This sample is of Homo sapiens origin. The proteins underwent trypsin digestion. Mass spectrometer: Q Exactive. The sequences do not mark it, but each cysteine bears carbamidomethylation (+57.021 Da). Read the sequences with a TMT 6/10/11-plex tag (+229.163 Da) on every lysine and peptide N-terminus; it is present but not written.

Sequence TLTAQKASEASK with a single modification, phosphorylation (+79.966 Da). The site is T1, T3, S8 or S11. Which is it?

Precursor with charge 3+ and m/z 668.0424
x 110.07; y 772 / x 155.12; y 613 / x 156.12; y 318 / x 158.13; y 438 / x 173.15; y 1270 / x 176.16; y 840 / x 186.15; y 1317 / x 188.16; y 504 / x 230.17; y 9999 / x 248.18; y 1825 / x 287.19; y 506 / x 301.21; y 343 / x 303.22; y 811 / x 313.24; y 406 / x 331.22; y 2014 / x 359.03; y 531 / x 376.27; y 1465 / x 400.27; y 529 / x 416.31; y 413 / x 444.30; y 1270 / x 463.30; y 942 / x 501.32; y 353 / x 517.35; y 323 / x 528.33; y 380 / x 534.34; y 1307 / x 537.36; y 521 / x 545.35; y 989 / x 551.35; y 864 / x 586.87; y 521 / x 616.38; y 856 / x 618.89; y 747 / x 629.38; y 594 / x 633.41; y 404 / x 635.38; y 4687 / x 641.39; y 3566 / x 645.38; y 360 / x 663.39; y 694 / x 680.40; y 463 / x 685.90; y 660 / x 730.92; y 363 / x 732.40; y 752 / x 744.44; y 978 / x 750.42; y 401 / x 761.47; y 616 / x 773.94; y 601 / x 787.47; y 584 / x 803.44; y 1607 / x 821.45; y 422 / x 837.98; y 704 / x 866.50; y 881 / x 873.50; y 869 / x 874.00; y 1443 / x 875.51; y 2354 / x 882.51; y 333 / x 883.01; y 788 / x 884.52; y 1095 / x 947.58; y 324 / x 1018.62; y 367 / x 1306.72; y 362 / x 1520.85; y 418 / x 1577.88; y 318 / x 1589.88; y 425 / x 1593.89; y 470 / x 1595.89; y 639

Fits S8, not S11: y2 at 463.30, y3 at 534.34 and y4 at 663.39. The assignment to S8 agrees with b3 at 545.35, b6^2+ at 551.35 and b5 at 744.44, while the assignment to T3 does not. The site that agrees with b1 at 331.22, b2 at 444.30 and b3 at 545.35 is S8 and not T1. TLTAQKAS(ph)EASK, with S8 as the site.

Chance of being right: 99%
Annotation: 230.17 cleaved tag, 303.22 a1, 331.22 b1, 376.27 y1, 416.31 a2, 444.30 b2, 463.30 y2, 517.35 a3, 534.34 y3, 545.35 b3, 551.35 b6^2+, 586.87 b7^2+, 616.38 b4, 635.38 p-H3PO4^3+, 645.38 y4-H2O, 663.39 y4, 680.40 y9-H3PO4^2+, 685.90 b9-H3PO4^2+, 730.92 y10-H3PO4^2+, 732.40 y5-H3PO4, 744.44 b5, 787.47 y11-H3PO4^2+, 803.44 y6-H3PO4